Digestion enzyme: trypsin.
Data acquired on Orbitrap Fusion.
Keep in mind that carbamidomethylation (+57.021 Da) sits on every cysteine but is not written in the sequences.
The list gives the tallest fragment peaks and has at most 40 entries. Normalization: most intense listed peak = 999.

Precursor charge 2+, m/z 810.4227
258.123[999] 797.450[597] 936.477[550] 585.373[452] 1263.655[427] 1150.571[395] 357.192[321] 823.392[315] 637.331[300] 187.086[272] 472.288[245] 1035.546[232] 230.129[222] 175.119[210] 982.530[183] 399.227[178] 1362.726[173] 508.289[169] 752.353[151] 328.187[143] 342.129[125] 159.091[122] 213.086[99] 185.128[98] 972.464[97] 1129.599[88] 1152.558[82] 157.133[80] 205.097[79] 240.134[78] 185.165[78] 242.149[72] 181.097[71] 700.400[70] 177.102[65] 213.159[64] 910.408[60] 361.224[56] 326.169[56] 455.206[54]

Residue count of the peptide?
It contains 14 residues.

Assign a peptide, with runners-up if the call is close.
AWVLDVLADEGYIR (99%)

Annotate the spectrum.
{"LA-CO internal": 157.13, "immonium W": 159.09, "y1": 175.12, "LA internal": 185.13, "VL-CO internal": 185.17, "VL internal": 213.16, "a2": 230.13, "b2": 258.12, "VLD internal": 328.19, "b3": 357.19, "y4": 508.29, "y5": 637.33, "y6": 752.35, "b7": 797.45, "y7": 823.39, "y8": 936.48, "y9": 1035.55, "y10": 1150.57, "y11": 1263.66, "y12": 1362.73}

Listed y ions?
y1, y4, y5, y6, y7, y8, y9, y10, y11 and y12.